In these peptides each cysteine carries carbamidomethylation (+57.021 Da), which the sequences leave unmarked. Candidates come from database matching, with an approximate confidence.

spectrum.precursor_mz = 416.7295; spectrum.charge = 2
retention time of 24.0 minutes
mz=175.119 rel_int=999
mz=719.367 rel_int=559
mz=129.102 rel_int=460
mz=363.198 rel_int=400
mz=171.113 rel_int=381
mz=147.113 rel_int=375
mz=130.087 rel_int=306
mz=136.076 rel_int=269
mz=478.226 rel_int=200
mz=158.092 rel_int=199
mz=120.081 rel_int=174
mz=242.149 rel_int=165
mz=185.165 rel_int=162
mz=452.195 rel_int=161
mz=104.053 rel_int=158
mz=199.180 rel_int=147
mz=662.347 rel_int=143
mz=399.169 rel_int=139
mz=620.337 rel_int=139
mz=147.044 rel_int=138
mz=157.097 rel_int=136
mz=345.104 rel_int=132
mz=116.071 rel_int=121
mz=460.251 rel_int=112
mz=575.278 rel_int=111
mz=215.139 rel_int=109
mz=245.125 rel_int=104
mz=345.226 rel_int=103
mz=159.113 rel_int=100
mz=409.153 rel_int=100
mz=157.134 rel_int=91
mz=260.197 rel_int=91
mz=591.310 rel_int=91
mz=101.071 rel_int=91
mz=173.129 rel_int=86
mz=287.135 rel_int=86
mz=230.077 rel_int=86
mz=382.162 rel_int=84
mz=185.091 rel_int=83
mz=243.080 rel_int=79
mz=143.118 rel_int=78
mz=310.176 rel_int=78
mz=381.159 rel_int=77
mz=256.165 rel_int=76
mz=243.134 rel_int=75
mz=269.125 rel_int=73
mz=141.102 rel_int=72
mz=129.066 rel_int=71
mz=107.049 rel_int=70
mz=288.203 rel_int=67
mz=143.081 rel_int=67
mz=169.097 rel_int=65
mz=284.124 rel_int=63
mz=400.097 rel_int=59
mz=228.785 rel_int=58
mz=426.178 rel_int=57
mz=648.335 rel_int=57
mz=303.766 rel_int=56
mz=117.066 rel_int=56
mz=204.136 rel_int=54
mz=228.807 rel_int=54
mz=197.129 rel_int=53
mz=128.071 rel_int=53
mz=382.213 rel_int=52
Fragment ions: a2 = 143.118; y1-NH3 = 158.092; b2 = 171.113; y1 = 175.119; b3 = 242.149; y2-NH3 = 245.125; y3 = 363.198; y4 = 478.226; y5 = 591.310; y6 = 662.347; y7 = 719.367
Proposed peptides:
#1 IGALDTSR [99%]
Modifications: none; Calculated monoisotopic mass: 831.4450 Da; Share of listed intensity explained: 36%; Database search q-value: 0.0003; From protein: Leucine-rich PPR motif-containing protein, mitochondrial (bsf, Q9VJ86); Protein positions: 1100-1107; Measured neutral mass: 831.444 Da; Residues the ladder does not order: T6-S7

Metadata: Source organism: Drosophila melanogaster. Recorded for this sample: extract: affinity pull-down. enzyme=trypsin. MS instrument: Q Exactive | fragmentation: HCD.